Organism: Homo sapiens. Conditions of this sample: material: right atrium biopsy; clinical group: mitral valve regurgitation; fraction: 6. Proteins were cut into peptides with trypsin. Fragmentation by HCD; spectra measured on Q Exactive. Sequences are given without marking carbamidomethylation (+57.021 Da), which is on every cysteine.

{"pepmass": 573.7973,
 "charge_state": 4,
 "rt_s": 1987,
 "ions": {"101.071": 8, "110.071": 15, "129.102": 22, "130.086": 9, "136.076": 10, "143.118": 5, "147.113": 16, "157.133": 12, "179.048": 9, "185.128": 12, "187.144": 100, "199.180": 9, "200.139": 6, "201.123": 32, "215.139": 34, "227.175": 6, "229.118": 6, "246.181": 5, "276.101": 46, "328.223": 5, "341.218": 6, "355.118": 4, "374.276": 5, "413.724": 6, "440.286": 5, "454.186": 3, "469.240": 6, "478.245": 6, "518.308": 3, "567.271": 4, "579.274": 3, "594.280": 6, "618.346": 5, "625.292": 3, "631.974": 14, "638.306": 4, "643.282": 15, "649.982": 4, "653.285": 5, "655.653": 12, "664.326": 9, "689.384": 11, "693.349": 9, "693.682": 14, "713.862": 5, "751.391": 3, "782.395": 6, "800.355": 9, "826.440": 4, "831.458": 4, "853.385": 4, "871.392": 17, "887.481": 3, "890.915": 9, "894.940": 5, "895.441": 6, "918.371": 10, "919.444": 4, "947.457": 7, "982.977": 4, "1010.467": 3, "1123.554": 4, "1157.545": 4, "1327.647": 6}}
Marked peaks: 110.071 [imm. H]; 129.102 [y1-H2O]; 130.086 [y1-NH3]; 147.113 [y1]; 157.133 [int LA-CO]; 185.128 [int LA]; 187.144 [a2]; 199.180 [int LL-CO]; 201.123 [int IS]; 215.139 [b2]; 227.175 [int LL]; 246.181 [y2]; 328.223 [b3]; 355.118 [int GCH]; 374.276 [y3]; 413.724 [y7 2+]; 454.186 [int GCHV]; 469.240 [y8-H2O 2+]; 478.245 [y8 2+]; 579.274 [y10 2+]; 594.280 [y16 3+]; 618.346 [y5]; 631.974 [y17 3+]; 655.653 [y18 3+]; 664.326 [y12 2+]; 689.384 [y6]; 693.349 [y19 3+]; 693.682 [y19 3+ iso1]; 713.862 [y13 2+]; 782.395 [y14 2+]; 826.440 [y7]; 890.915 [y16 2+]; 947.457 [y17 2+]; 982.977 [y18 2+]; 1157.545 [y10]; 1327.647 [y12]
Call: TLLALGCHVGISDEHAEDKVK, 99%
PTMs: only the fixed ones; Elemental formula: C98H162N28O33S; Share of listed intensity explained: 67%; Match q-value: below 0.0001; Organism: Homo sapiens; Precursor neutral mass: 2291.160 Da; Order not shown by the fragments: T1-L2, G6-C7, G10-I11, S12-D13, E17-D18
Looks chimeric with: DLSEAHFAPC, 2+, precursor 573.75. Ions: 179.048 [y1]; 229.118 [b2]; 276.101 [y2]; 653.285 [b6]; 800.355 [b7]; 871.392 [b8]; 918.371 [y8]